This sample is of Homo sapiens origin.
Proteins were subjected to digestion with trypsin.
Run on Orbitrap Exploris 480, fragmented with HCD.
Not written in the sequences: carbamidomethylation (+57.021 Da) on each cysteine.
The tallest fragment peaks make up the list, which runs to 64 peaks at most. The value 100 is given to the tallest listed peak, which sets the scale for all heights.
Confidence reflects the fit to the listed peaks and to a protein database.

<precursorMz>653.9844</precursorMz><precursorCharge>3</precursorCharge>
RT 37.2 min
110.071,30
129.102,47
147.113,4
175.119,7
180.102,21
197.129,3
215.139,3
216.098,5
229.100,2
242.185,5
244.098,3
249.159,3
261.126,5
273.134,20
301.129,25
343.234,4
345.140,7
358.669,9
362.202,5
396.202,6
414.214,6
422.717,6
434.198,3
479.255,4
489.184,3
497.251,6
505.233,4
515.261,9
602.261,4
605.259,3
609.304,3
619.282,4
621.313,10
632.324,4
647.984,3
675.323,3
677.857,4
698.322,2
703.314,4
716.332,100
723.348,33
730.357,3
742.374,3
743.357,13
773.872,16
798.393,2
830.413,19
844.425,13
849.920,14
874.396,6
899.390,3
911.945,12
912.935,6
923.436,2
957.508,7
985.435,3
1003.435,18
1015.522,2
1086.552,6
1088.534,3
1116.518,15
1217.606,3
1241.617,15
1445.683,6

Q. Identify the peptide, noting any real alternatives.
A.
* HYITPMMELKPNAGSDR | confident

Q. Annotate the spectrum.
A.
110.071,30 [immonium H]
129.102,47 [unknown]
147.113,4 [unknown]
175.119,7 [y1]
180.102,21 [unknown]
197.129,3 [internal IT-18]
215.139,3 [internal IT]
216.098,5 [internal AGS]
229.100,2 [internal PM]
242.185,5 [internal LK]
244.098,3 [unknown]
249.159,3 [unknown]
261.126,5 [unknown]
273.134,20 [a2]
301.129,25 [b2]
343.234,4 [unknown]
345.140,7 [unknown]
358.669,9 [y7^2+]
362.202,5 [unknown]
396.202,6 [b3-18]
414.214,6 [b3]
422.717,6 [y8^2+]
434.198,3 [y4]
479.255,4 [y9^2+]
489.184,3 [internal PMME]
497.251,6 [b4-18]
505.233,4 [y5]
515.261,9 [b4]
602.261,4 [unknown]
605.259,3 [unknown]
609.304,3 [y11^2+]
619.282,4 [y6]
621.313,10 [unknown]
632.324,4 [unknown]
647.984,3 [prec-18^3+]
675.323,3 [unknown]
677.857,4 [unknown]
698.322,2 [y7-18]
703.314,4 [unknown]
716.332,100 [y7]
723.348,33 [y13^2+]
730.357,3 [internal PMMELK]
742.374,3 [unknown]
743.357,13 [b6]
773.872,16 [y14^2+]
798.393,2 [unknown]
830.413,19 [y15^2+]
844.425,13 [y8]
849.920,14 [unknown]
874.396,6 [b7]
899.390,3 [unknown]
911.945,12 [y16^2+]
912.935,6 [unknown]
923.436,2 [unknown]
957.508,7 [y9]
985.435,3 [b8-18]
1003.435,18 [b8]
1015.522,2 [unknown]
1086.552,6 [y10]
1088.534,3 [unknown]
1116.518,15 [b9]
1217.606,3 [y11]
1241.617,15 [unknown]
1445.683,6 [y13]

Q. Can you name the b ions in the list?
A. b2, b3, b4, b6, b7, b8 and b9.

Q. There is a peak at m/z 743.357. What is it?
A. Peak at m/z 743.357, assigned b6: the first 6 residues (HYITPM), charge 1+.

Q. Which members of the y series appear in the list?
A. y1, y4, y5, y6, y7, y8, y9, y10, y11, y13, y14, y15 and y16.

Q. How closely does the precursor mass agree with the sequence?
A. Theory gives m/z 653.9854; the error is then -1.5 ppm.